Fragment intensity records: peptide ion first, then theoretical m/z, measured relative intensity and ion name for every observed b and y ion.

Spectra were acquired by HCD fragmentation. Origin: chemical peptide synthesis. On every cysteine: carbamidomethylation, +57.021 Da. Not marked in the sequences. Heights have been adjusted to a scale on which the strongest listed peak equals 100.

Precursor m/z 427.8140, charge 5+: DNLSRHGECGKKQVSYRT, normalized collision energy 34
120.066 3 y1
230.077 23 b2
263.635 4 y4 2+
276.167 12 y2
313.169 1 y5 2+
337.198 2 y8 3+
377.198 13 y6 2+
409.549 4 y10 3+
439.230 64 y3
441.246 9 y7 2+
452.563 2 y11 3+
461.558 3 b12 3+
471.570 9 y12 3+
504.244 6 b13 3+
505.293 2 y8 2+
517.256 9 y13 3+
526.262 100 y4
533.804 6 y9 2+
569.290 5 y14 3+
586.294 2 b5
598.301 25 y15 3+
613.819 15 y10 2+
625.330 24 y5
635.995 2 y16 3+
678.340 3 y11 2+
706.851 5 y12 2+
753.389 10 y6
881.484 4 y7

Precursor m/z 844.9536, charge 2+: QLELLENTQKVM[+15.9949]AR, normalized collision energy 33
175.119 18 y1
242.150 64 b2
246.156 14 y2
371.193 100 b3
393.191 33 y3
482.256 6 y8 2+
484.277 40 b4
492.260 22 y4
546.777 11 y9 2+
597.361 8 b5
603.319 22 y10 2+
620.355 17 y5
659.861 23 y11 2+
724.382 25 y12 2+
726.403 7 b6
748.413 20 y6
780.924 13 y13 2+
849.461 27 y7
963.504 60 y8
1092.547 89 y9
1205.631 57 y10
1296.716 5 b11
1318.715 31 y11
1447.757 25 y12

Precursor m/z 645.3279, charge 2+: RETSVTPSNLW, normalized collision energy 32
205.097 41 y1
318.181 17 y2
337.677 3 b6 2+
387.199 3 b3
432.224 1 y3
474.231 4 b4
543.283 20 b10 2+
573.299 25 b5
616.309 13 y5
674.347 100 b6
717.357 4 y6
858.432 17 b8
972.474 91 b9
1085.559 31 b10

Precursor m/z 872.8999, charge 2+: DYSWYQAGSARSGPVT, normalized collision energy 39
120.066 6 y1
279.098 84 b2
316.187 17 y3
366.130 44 b3
373.208 9 y4
460.240 4 y5
616.341 18 y6
687.378 20 y7
774.410 19 y8
831.432 91 y9
902.469 100 y10
1030.528 79 y11
1193.591 72 y12
1379.670 8 y13
1466.702 4 y14

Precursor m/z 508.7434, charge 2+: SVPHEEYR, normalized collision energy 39
175.119 10 y1
187.108 5 b2
338.182 30 y2
367.167 100 y5 2+
415.693 30 y6 2+
467.225 15 y3
596.267 57 y4
733.326 33 y5
830.379 41 y6

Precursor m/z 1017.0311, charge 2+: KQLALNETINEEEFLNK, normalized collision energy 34
147.113 22 y1
257.161 26 b2
261.156 100 y2
370.245 36 b3
374.240 49 y3
441.282 36 b4
521.308 44 y4
554.366 36 b5
627.838 12 b11 2+
650.351 28 y5
668.409 16 b6
779.393 27 y6
797.452 17 b7
898.499 11 b8
908.436 18 y7
1011.583 29 b9
1022.479 49 y8
1125.626 15 b10
1135.563 20 y9
1236.611 34 y10
1254.669 13 b11
1365.653 17 y11
1383.711 9 b12
1479.696 34 y12
1512.754 22 b13
1592.780 22 y13
1659.822 6 b14
1663.817 17 y14
1776.901 14 y15

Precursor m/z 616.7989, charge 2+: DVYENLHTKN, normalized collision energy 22
133.061 10 y1
215.103 33 b2
261.156 14 y2
362.203 22 y3
378.166 12 b3
428.220 1 y7 2+
499.262 16 y4
507.209 9 b4
509.751 100 y8 2+
550.772 27 b9 2+
559.285 14 y9 2+
612.346 9 y5
621.251 4 b5
726.389 20 y6
734.336 10 b6
855.432 28 y7
871.394 19 b7
972.442 15 b8
1018.495 53 y8
1100.537 9 b9

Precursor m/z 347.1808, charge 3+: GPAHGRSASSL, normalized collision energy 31
110.071 67 Imm-H
132.102 100 y1
155.081 82 b2
219.134 13 y2
226.119 18 b3
288.654 20 b6 2+
332.170 19 b7 2+
339.182 24 y7 2+
363.178 13 b4
367.688 40 b8 2+
411.204 40 b9 2+
821.401 11 b9

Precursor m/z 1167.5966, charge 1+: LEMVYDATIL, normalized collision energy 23
374.174 11 b3
473.243 23 b4
636.306 14 b5
695.361 23 y6
751.333 23 b6
822.370 55 b7
923.418 100 b8
1036.502 70 b9